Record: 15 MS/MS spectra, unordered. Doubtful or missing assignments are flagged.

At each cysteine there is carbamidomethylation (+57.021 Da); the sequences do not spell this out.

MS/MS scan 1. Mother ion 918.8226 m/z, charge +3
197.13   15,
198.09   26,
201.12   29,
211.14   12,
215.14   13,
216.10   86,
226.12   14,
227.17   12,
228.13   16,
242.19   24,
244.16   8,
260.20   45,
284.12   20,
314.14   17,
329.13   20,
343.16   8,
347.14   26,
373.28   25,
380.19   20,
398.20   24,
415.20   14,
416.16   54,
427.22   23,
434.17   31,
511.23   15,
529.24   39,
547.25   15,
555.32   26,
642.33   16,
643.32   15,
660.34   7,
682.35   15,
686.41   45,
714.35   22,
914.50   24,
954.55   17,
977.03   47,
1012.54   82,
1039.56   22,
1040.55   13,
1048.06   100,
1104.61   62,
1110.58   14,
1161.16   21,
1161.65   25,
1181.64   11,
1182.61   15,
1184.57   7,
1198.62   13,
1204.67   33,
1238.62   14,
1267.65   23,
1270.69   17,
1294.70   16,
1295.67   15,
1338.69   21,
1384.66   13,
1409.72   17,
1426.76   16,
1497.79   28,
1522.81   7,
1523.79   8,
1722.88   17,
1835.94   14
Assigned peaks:
m/z 260.20: y2 +KL
m/z 373.28: y3 +L
m/z 686.41: y6 +PSE
m/z 914.50: y8 +PM
m/z 1426.76: y13
m/z 1497.79: y14 +A
m/z 977.03: y18++
m/z 1012.54: y19++ +A
m/z 1048.06: y20++ +A
m/z 1104.61: y21++ +L
m/z 1161.16: y22++ +L
m/z 1204.67: y23++ +S
m/z 216.10: b2 +NT
m/z 347.14: b3 +M
m/z 434.17: b4 +S
m/z 547.25: b5 +L
m/z 660.34: b6 +L
m/z 242.19: y2-H2O
m/z 1409.72: y13-NH3
m/z 1039.56: y20-NH3++
m/z 198.09: b2-H2O
m/z 329.13: b3-H2O
m/z 416.16: b4-H2O
m/z 529.24: b5-H2O
m/z 642.33: b6-H2O
m/z 643.32: b6-NH3
m/z 714.35: b7-NH3
m/z 1182.61: b23-H2O++
m/z 201.12: internal SL
m/z 227.17: internal LL
m/z 284.12: internal GEP
m/z 314.14: internal PSE
m/z 343.16: internal NN(deam)L
m/z 427.22: internal PSEL
m/z 555.32: internal PSELK
Candidate sequences:
* NTMSLLAANN(deam)LLAGLRGEPMPSELKL (50%)
* NTMSLLAAN(deam)NLLAGLRGEPMPSELKL (50%)
Taxon: Homo sapiens

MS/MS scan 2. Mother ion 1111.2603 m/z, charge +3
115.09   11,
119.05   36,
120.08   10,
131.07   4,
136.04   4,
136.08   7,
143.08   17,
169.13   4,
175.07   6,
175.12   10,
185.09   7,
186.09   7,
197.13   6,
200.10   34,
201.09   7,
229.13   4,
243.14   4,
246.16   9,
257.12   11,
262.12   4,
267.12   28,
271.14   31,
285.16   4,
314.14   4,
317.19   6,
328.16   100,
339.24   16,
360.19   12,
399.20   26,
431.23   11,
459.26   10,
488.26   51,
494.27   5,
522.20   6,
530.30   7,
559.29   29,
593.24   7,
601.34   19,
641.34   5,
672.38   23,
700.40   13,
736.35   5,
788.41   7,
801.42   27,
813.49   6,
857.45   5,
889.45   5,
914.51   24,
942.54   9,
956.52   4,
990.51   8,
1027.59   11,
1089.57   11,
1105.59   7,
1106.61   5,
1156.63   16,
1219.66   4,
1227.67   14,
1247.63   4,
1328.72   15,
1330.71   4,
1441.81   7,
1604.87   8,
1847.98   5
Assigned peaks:
m/z 175.12: y1 +R
m/z 246.16: y2 +A
m/z 317.19: y3 +A
m/z 488.26: y5 +GN
m/z 559.29: y6 +A
m/z 672.38: y7 +L
m/z 801.42: y8 +E
m/z 914.51: y9 +L
m/z 1027.59: y10 +I
m/z 1156.63: y11 +E
m/z 1227.67: y12 +A
m/z 1328.72: y13 +T
m/z 1441.81: y14 +L
m/z 1604.87: y15 +Y
m/z 399.20: b3 +(ac)-AER
m/z 200.10: b3++
m/z 229.13: y2-NH3
m/z 115.09: internal AA-CO
m/z 143.08: internal AA
m/z 169.13: internal PV-CO
m/z 186.09: internal NA
m/z 197.13: internal PV
m/z 201.09: internal AE
m/z 257.12: internal NAA
m/z 285.16: internal VGAG
m/z 360.19: internal PVY
m/z 431.23: internal APVY
m/z 136.08: imm. Y
Candidate sequences:
* (ac)-AERVGAGAPVYMAAVLEYLTAEILELAGNAAR (90%)
Residues whose order the peaks leave open: A1-R3, V4-E17, G28-N29

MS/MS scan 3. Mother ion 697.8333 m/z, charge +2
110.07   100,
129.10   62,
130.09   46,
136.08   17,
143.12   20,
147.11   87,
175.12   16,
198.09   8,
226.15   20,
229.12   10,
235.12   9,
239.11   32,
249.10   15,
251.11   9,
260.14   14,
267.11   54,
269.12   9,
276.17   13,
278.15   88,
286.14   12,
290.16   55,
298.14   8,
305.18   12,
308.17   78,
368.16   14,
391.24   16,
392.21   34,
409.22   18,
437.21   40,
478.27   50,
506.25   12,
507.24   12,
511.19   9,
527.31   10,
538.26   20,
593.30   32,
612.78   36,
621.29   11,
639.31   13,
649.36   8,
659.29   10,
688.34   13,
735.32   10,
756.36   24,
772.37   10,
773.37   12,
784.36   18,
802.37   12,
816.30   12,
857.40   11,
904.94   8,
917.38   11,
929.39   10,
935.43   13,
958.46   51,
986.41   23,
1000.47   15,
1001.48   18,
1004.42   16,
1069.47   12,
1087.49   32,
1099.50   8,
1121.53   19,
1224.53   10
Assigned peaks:
m/z 147.11: y1 +K
m/z 278.15: y2 +M
m/z 391.24: y3 +I
m/z 478.27: y4 +S
m/z 593.30: y5 +N(deam)
m/z 756.36: y6 +Y
m/z 857.40: y7 +T
m/z 958.46: y8 +T
m/z 1087.49: y9 +E
m/z 612.78: y10++ +H
m/z 308.17: b3 +GIH
m/z 437.21: b4 +E
m/z 538.26: b5 +T
m/z 639.31: b6 +T
m/z 802.37: b7 +Y
m/z 1004.42: b9 +N(deam)S
m/z 129.10: y1-H2O
m/z 130.09: y1-NH3
m/z 260.14: y2-H2O
m/z 290.16: b3-H2O
m/z 621.29: b6-H2O
m/z 784.36: b7-H2O
m/z 986.41: b9-H2O
m/z 1099.50: b10-H2O
m/z 143.12: a2
m/z 409.22: a4
m/z 239.11: internal HE-CO
m/z 249.10: internal HE-H2O
m/z 267.11: internal HE
m/z 368.16: internal HET
m/z 110.07: imm. H
m/z 136.08: imm. Y
Candidate sequences:
* GIHETTYN(deam)SIMK (99%)
Residues whose order the peaks leave open: G1-I2

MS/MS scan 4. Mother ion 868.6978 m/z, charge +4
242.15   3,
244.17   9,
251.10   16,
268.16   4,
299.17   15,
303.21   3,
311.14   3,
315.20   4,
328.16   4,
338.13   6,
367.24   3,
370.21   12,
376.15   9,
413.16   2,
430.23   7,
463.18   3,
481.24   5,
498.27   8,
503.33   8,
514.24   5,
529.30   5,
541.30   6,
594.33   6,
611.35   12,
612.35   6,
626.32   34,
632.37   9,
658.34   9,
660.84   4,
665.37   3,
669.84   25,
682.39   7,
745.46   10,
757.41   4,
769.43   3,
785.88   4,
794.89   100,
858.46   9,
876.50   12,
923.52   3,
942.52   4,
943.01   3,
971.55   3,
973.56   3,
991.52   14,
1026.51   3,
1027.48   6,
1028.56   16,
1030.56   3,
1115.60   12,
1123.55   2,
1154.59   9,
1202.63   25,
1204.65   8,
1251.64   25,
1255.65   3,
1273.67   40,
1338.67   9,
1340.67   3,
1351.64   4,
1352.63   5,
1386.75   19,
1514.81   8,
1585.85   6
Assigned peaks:
m/z 303.21: y2 +RK
m/z 503.33: y4 +SI
m/z 632.37: y5 +E
m/z 745.46: y6 +L
m/z 876.50: y7 +M
m/z 991.52: y8 +D
m/z 1154.59: y9 +Y
m/z 1251.64: y10 +P
m/z 626.32: y10++
m/z 1338.67: y11 +S
m/z 669.84: y11++
m/z 794.89: y13++ +SY
m/z 942.52: b15++
m/z 660.84: y11-H2O++
m/z 785.88: y13-H2O++
m/z 529.30: b9-H2O++
m/z 242.15: internal LQ
m/z 251.10: internal SY
m/z 338.13: internal SYS
m/z 376.15: internal PYD
m/z 463.18: internal SPYD
Candidate sequences:
* ERSVPHLQKVFDRYKSYSPYDMLESIRK (90%)
Residues whose order the peaks leave open: E1-K15, S16-Y17, S25-I26, R27-K28

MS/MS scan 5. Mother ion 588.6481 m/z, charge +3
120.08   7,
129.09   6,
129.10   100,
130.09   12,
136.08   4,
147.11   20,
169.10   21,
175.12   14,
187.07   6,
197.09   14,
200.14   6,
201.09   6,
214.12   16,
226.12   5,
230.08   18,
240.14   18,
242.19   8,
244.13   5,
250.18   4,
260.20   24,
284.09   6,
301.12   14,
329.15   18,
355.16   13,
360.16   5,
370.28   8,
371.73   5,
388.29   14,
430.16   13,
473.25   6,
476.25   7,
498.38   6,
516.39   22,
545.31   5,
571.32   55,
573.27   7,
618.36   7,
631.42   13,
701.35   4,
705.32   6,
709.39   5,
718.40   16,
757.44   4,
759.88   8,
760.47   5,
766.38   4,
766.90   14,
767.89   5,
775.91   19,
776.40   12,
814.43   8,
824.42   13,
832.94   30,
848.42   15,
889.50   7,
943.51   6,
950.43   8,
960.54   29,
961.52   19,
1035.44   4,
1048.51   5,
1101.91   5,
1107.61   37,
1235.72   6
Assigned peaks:
m/z 147.11: y1 +K
m/z 260.20: y2 +L
m/z 388.29: y3 +K
m/z 516.39: y4 +K
m/z 631.42: y5 +D
m/z 889.50: y7 +EE
m/z 960.54: y8 +A
m/z 1107.61: y9 +F
m/z 1235.72: y10 +K
m/z 618.36: y10++
m/z 718.40: y12++ +AE
m/z 775.91: y13++ +D
m/z 832.94: y14++ +N
m/z 214.12: b2 +VN
m/z 329.15: b3 +D
m/z 129.10: y1-H2O
m/z 130.09: y1-NH3
m/z 242.19: y2-H2O
m/z 370.28: y3-H2O
m/z 498.38: y4-H2O
m/z 250.18: y4-NH3++
m/z 371.73: y6-H2O++
m/z 943.51: y8-NH3
m/z 545.31: y9-H2O++
m/z 709.39: y12-H2O++
m/z 766.90: y13-H2O++
m/z 824.42: y14-NH3++
m/z 197.09: b2-NH3
m/z 187.07: internal DA
m/z 201.09: internal AE
m/z 230.08: internal ND
m/z 244.13: internal DK
m/z 301.12: internal NDA
m/z 430.16: internal NDAE
m/z 476.25: internal AEKF
m/z 120.08: imm. F
Candidate sequences:
* VNDAEKFAEEDKKLK (99%)
Taxon: Homo sapiens
Residues whose order the peaks leave open: A4-E5

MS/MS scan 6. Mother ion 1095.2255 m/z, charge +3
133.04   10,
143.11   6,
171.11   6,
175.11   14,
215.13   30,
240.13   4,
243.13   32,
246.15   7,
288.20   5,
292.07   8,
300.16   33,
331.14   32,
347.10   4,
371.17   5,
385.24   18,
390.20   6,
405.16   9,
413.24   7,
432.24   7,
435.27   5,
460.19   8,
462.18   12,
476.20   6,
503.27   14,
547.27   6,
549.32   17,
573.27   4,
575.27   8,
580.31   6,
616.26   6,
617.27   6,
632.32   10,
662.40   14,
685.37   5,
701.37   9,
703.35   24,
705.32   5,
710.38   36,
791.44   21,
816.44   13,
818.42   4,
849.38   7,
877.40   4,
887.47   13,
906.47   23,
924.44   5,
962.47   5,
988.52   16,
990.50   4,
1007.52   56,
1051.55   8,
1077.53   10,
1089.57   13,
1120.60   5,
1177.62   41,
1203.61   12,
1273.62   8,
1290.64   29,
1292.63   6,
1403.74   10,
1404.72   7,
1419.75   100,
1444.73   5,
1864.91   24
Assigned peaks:
m/z 432.24: y3 +WAR
m/z 503.27: y4 +A
m/z 632.32: y5 +E
m/z 703.35: y6 +A
m/z 816.44: y7 +I
m/z 887.47: y8 +A
m/z 988.52: y9 +T
m/z 1089.57: y10 +T
m/z 1203.61: y11 +N
m/z 1290.64: y12 +S
m/z 1403.74: y13 +L
m/z 1864.91: y17
m/z 1273.62: y12-NH3
m/z 924.44: y17-NH3++
m/z 300.16: internal DLA
m/z 331.14: internal AVC
m/z 405.16: internal CML
m/z 462.18: internal AVCM
Candidate sequences:
* PTVVPGGDLAKVQRAVCMLSNTTAIAEAWAR at M+1 (65%)
* PTVVPGGDLAKVQ(deam)RAVCMLSNTTAIAEAWAR (25%)

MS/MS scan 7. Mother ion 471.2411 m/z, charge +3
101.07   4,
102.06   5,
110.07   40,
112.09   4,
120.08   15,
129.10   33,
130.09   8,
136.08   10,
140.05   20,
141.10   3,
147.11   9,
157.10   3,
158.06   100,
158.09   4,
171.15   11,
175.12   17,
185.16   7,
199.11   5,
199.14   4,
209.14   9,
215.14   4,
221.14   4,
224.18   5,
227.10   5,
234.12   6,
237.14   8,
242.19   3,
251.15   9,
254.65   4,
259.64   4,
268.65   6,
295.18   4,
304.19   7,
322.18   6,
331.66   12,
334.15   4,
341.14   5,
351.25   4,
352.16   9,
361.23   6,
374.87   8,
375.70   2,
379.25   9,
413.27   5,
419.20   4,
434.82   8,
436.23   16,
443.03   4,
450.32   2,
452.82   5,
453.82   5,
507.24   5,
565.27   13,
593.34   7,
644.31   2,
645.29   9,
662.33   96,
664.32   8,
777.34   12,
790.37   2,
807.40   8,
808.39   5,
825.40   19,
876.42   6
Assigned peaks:
m/z 175.12: y1 +R
m/z 322.18: y2 +F
m/z 436.23: y3 +N
m/z 565.27: y4 +E
m/z 662.33: y5 +P
m/z 331.66: y5++
m/z 777.34: y6 +D
m/z 876.42: y7 +V
m/z 507.24: y8++ +H
m/z 268.65: b4++
m/z 375.70: b6++ +VD
m/z 158.09: y1-NH3
m/z 419.20: y3-NH3
m/z 644.31: y5-H2O
m/z 645.29: y5-NH3
m/z 259.64: b4-H2O++
m/z 341.14: internal PEN
m/z 352.16: internal HVD
m/z 379.25: internal KLH
m/z 102.06: imm. E
m/z 110.07: imm. H
m/z 112.09: imm. R-NH3
m/z 120.08: imm. F
Candidate sequences:
* (ac)-DKLHVDPENFR (90%)
Residues whose order the peaks leave open: D1-L3

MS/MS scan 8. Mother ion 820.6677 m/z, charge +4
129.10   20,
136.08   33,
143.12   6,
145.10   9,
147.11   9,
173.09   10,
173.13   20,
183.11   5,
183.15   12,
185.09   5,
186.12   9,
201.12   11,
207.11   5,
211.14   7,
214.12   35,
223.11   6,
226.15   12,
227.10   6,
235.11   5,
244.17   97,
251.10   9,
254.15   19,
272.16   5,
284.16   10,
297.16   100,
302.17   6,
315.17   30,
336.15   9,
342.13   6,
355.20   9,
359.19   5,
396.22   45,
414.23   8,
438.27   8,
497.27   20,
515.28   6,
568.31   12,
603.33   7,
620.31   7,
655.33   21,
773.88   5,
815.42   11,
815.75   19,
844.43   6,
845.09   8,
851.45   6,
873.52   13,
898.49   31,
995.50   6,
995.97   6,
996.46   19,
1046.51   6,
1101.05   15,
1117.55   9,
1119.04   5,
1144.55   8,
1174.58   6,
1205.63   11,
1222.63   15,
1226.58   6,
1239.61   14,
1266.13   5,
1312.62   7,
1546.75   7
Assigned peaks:
m/z 147.11: y1 +K
m/z 244.17: y2 +P
m/z 359.19: y3 +D
m/z 898.49: y8
m/z 1239.61: y11 +PED
m/z 620.31: y11++
m/z 1117.55: y20++
m/z 1222.63: y22++ +PL
m/z 815.42: y22+++
m/z 1266.13: y23++ +S
m/z 844.43: y23+++
m/z 214.12: b2 +(carb)-GI
m/z 315.17: b3 +T
m/z 414.23: b4 +V
m/z 515.28: b5 +T
m/z 129.10: y1-H2O
m/z 226.15: y2-H2O
m/z 995.50: y9-H2O
m/z 297.16: b3-H2O
m/z 396.22: b4-H2O
m/z 497.27: b5-H2O
m/z 568.31: b6-H2O
m/z 186.12: a2
m/z 145.10: internal TA-CO
m/z 173.09: internal TA
m/z 173.13: internal TV-CO
m/z 183.11: internal TV-H2O
m/z 183.15: internal PL-CO
m/z 185.09: internal SP
m/z 201.12: internal TV
m/z 207.11: internal AY-CO
m/z 211.14: internal PL
m/z 223.11: internal YS-CO
m/z 227.10: internal PE
m/z 235.11: internal AY
m/z 251.10: internal YS
m/z 254.15: internal VTA-H2O
m/z 272.16: internal VTA
m/z 284.16: internal TVT-H2O
m/z 302.17: internal TVT
m/z 336.15: internal TAY
m/z 342.13: internal PED
m/z 355.20: internal KPE
m/z 655.33: internal PSLLED
m/z 136.08: imm. Y
m/z 815.75: y22+++ isotope
Candidate sequences:
* (carb)-GITVTAYSPLGSPDRPWAKPEDPSLLEDPK (90%)
Residues whose order the peaks leave open: G1-I2, A6-Y7, P9-L10, G11-K19, P20-D22, P23-E27

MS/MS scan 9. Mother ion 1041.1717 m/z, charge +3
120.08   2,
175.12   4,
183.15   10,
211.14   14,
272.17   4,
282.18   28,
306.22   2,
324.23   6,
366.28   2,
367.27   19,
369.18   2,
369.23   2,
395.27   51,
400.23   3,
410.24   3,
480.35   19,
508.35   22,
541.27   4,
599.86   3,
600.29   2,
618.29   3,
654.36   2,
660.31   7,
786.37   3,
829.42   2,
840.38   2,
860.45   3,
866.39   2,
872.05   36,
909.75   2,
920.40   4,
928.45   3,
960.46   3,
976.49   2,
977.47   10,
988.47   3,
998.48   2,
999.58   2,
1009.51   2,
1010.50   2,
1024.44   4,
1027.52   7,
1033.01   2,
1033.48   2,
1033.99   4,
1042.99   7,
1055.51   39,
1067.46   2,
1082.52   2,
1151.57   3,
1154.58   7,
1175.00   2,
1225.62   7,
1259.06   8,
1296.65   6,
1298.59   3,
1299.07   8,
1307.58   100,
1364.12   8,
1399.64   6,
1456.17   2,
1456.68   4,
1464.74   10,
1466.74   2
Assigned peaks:
m/z 175.12: y1 +R
m/z 272.17: y2 +P
m/z 369.23: y3 +P
m/z 786.37: y19++
m/z 1067.46: y26++
m/z 1175.00: y28++ +SQ
m/z 1259.06: y30++ +PA
m/z 1307.58: y31++ +P
m/z 1364.12: y32++ +L
m/z 1399.64: y33++ +A
m/z 1456.17: y34++ +L
m/z 211.14: b2 +LP
m/z 324.23: b3 +L
m/z 395.27: b4 +A
m/z 508.35: b5 +L
m/z 1298.59: y31-H2O++
m/z 1299.07: y31-NH3++
m/z 306.22: b3-H2O
m/z 183.15: a2
m/z 367.27: a4
m/z 480.35: a5
m/z 282.18: internal PLA
m/z 1456.68: y34++ isotope
Candidate sequences:
* LPLALPPASQGCSSGGGGGGGGGSSAGGSGNSRPPR (90%)
Residues whose order the peaks leave open: L1-P2, P7-A8, S9-Q10, G11-G17, G18-R33

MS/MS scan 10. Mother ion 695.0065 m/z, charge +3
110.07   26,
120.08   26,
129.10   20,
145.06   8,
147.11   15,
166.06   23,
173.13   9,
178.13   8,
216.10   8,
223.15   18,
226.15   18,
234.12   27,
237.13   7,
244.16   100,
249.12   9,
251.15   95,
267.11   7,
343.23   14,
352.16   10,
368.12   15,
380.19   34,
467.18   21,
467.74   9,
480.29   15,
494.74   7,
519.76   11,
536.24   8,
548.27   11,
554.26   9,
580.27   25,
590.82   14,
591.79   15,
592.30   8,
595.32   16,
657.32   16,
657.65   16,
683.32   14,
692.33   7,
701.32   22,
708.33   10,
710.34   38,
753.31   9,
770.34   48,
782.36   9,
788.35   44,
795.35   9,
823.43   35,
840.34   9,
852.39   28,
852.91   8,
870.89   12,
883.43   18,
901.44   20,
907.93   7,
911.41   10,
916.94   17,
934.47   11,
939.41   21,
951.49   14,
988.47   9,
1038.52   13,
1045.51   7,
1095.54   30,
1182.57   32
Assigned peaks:
m/z 147.11: y1 +K
m/z 244.16: y2 +P
m/z 343.23: y3 +V
m/z 480.29: y4 +H
m/z 595.32: y5 +D
m/z 710.34: y6 +D
m/z 823.43: y7 +I
m/z 951.49: y8 +Q
m/z 1038.52: y9 +S
m/z 519.76: y9++
m/z 1095.54: y10 +G
m/z 548.27: y10++
m/z 1182.57: y11 +S
m/z 591.79: y11++
m/z 916.94: y17++
m/z 251.15: b2 +LH
m/z 380.19: b3 +E
m/z 554.26: b5 +SS
m/z 701.32: b6 +F
m/z 788.35: b7 +S
m/z 901.44: b8 +L
m/z 988.47: b9 +S
m/z 494.74: b9++
m/z 870.89: b16++
m/z 129.10: y1-H2O
m/z 226.15: y2-H2O
m/z 692.33: y6-H2O
m/z 934.47: y8-NH3
m/z 467.74: y8-NH3++
m/z 907.93: y17-H2O++
m/z 536.24: b5-H2O
m/z 683.32: b6-H2O
m/z 770.34: b7-H2O
m/z 883.43: b8-H2O
m/z 911.41: b17-H2O++
m/z 223.15: a2
m/z 145.06: internal SG
m/z 216.10: internal SQ
m/z 237.13: internal HV
m/z 267.11: internal HE
m/z 352.16: internal DHV
m/z 368.12: internal DDH
m/z 110.07: imm. H
m/z 120.08: imm. F
Candidate sequences:
* LHESSFSLSGSQIDDHVPK (99%)
Taxon: Homo sapiens
Residues whose order the peaks leave open: L1-H2

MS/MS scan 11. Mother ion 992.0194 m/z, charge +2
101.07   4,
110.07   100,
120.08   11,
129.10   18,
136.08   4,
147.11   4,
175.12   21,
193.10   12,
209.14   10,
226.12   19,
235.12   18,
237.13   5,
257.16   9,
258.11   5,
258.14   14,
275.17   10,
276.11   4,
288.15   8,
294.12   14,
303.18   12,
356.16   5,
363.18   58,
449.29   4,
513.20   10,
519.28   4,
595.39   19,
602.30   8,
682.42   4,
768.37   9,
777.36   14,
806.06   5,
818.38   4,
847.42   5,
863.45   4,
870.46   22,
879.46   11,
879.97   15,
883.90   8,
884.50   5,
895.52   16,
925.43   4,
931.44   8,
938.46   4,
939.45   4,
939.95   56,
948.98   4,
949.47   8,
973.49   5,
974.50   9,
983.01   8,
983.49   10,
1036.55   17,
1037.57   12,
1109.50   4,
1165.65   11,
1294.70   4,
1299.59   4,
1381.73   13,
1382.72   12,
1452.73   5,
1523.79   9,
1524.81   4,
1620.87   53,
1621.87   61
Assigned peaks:
m/z 175.12: y1 +R
m/z 595.39: y5
m/z 682.42: y6 +S
m/z 1294.70: y14
m/z 1381.73: y15 +S
m/z 1620.87: y18 +PAA
m/z 879.46: y19++ +H
m/z 226.12: b2 +PQ
m/z 363.18: b3 +H
m/z 602.30: b6 +PAA
m/z 818.38: b8 +SE
m/z 870.46: y19-H2O++
m/z 983.01: parent-H2O++
m/z 983.49: parent-NH3++
m/z 235.12: internal HP
m/z 258.11: internal EGA
m/z 101.07: imm. Q
m/z 110.07: imm. H
m/z 879.97: y19++ isotope
m/z 1621.87: y18 isotope
Candidate sequences:
* PQHPAASEGAAAAAASPPLLR (90%)
Taxon: Homo sapiens
Residues whose order the peaks leave open: P1-Q2, P4-A6, G9-A15, P17-L20

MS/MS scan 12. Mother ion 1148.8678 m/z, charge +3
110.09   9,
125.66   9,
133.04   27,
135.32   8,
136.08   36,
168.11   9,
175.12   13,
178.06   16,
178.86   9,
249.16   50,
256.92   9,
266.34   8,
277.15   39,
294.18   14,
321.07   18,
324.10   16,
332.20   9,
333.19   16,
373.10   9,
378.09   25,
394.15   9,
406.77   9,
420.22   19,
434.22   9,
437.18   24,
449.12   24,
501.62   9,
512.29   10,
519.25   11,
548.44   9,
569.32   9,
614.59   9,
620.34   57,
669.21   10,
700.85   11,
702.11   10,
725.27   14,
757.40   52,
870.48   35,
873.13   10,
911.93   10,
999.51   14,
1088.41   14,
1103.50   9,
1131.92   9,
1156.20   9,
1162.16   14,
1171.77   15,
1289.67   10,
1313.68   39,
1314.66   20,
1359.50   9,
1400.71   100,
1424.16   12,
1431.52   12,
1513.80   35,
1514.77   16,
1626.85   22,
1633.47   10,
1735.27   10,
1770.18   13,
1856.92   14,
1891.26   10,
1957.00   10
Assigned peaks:
m/z 175.12: y1 +R
m/z 333.19: y3 +TG
m/z 420.22: y4 +S
m/z 620.34: y6 +SL
m/z 757.40: y7 +H
m/z 870.48: y8 +L
m/z 999.51: y9 +E
m/z 1313.68: y12 +SNL
m/z 1400.71: y13 +S
m/z 700.85: y13++
m/z 1513.80: y14 +I
m/z 1626.85: y15 +L
m/z 277.15: b2 +IY
m/z 437.18: b3 +C
m/z 725.27: b6 +CGA
m/z 249.16: a2
m/z 321.07: internal CC
m/z 324.10: internal YC
m/z 378.09: internal CCG
m/z 449.12: internal CCGA
m/z 133.04: imm. C(cam)
m/z 136.08: imm. Y
Candidate sequences:
* IYCCGAGTAADTDMTTQLISSNLELHSLSTGR at M+1 (90%)
Taxon: Homo sapiens
Residues whose order the peaks leave open: I1-Y2, C4-A6, G7-Q17, S21-L23, S27-L28, T30-G31

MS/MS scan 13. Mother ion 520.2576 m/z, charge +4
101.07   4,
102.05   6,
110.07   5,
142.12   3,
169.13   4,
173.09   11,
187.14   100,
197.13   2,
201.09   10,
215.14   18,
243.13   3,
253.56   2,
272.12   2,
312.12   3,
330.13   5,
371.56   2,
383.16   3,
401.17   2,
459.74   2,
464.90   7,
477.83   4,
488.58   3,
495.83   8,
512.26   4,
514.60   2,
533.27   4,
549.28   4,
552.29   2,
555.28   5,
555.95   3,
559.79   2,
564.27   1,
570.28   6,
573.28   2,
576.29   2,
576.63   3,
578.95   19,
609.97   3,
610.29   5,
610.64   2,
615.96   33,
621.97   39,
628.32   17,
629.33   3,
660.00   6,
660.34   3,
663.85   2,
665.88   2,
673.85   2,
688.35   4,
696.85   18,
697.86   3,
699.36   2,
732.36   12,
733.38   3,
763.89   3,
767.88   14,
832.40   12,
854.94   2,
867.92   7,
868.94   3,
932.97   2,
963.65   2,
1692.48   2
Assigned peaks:
m/z 549.28: y8++
m/z 628.32: y10++ +GT
m/z 696.85: y11++ +H
m/z 464.90: y11+++
m/z 732.36: y12++ +A
m/z 488.58: y12+++
m/z 767.88: y13++ +A
m/z 512.26: y13+++
m/z 832.40: y14++ +E
m/z 555.28: y14+++
m/z 867.92: y15++ +A
m/z 578.95: y15+++
m/z 621.97: y16+++ +E
m/z 215.14: b2 +TI
m/z 197.13: b2-H2O
m/z 660.34: b13-H2O++
m/z 187.14: a2
m/z 173.09: internal EA-CO
m/z 201.09: internal EA
m/z 243.13: internal IE
m/z 272.12: internal AEA
m/z 312.12: internal EAE-H2O
m/z 330.13: internal EAE
m/z 401.17: internal EAEA
m/z 102.05: imm. E
m/z 110.07: imm. H
Candidate sequences:
* TIEAEAAHGTVTRHYREH (90%)
Taxon: Homo sapiens
Residues whose order the peaks leave open: T1-I2, G9-T10, V11-H18

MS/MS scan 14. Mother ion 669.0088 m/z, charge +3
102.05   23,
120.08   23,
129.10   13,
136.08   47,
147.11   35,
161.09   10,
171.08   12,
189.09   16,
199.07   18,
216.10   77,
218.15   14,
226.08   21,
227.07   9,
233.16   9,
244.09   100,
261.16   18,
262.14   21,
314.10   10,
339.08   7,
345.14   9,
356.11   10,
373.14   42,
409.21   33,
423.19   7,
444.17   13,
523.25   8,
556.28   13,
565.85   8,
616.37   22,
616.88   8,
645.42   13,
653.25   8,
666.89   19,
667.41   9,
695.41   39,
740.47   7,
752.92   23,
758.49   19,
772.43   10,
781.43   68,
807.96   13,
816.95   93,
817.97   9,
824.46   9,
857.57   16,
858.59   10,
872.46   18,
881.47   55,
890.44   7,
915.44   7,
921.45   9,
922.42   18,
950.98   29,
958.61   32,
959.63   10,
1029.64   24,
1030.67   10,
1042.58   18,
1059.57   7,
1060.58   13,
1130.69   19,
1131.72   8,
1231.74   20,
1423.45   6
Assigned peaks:
m/z 147.11: y1 +K
m/z 218.15: y2 +A
m/z 758.49: y7
m/z 958.61: y9 +TV
m/z 1029.64: y10 +A
m/z 1130.69: y11 +T
m/z 565.85: y11++
m/z 1231.74: y12 +T
m/z 616.37: y12++
m/z 666.89: y13++ +T
m/z 695.41: y14++ +G
m/z 752.92: y15++ +D
m/z 781.43: y16++ +G
m/z 816.95: y17++ +A
m/z 881.47: y18++ +E
m/z 244.09: b2 +NE
m/z 373.14: b3 +E
m/z 444.17: b4 +A
m/z 129.10: y1-H2O
m/z 740.47: y7-H2O
m/z 772.43: y16-H2O++
m/z 872.46: y18-H2O++
m/z 226.08: b2-H2O
m/z 227.07: b2-NH3
m/z 356.11: b3-NH3
m/z 921.45: b19-NH3++
m/z 216.10: a2
m/z 345.14: a3
m/z 102.05: imm. E
Candidate sequences:
* NEEAGDGTTTATVLARSIAK (99%)
Taxon: Homo sapiens
Residues whose order the peaks leave open: N1-E2, T12-V13, L14-I18

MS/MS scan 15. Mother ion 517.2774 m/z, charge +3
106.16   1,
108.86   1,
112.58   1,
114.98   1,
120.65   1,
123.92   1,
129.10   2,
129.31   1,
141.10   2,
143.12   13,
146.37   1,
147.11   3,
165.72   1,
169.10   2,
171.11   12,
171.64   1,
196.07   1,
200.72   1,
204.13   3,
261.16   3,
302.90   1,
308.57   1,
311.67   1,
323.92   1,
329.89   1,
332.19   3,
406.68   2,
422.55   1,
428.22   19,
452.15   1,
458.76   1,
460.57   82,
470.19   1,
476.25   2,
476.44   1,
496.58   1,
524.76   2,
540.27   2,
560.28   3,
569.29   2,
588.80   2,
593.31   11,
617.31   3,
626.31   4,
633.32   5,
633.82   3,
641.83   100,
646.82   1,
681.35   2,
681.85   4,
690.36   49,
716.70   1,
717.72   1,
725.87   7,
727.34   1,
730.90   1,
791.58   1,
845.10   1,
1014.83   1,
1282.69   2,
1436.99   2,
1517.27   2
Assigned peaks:
m/z 147.11: y1 +K
m/z 204.13: y2 +G
m/z 261.16: y3 +G
m/z 332.19: y4 +A
m/z 593.31: y12++
m/z 641.83: y13++ +P
m/z 428.22: y13+++
m/z 690.36: y14++ +P
m/z 460.57: y14+++
m/z 725.87: y15++ +A
m/z 171.11: b2 +VA
m/z 129.10: y1-H2O
m/z 633.32: y13-NH3++
m/z 681.85: y14-NH3++
m/z 143.12: a2
m/z 141.10: internal AP-CO
m/z 169.10: internal AP
Candidate sequences:
* VAPPGARQGQQQAGGK (99%)
Taxon: Homo sapiens
Residues whose order the peaks leave open: G5-Q12

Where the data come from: Biological source: Homo sapiens. The technique used to fragment the peptides was HCD.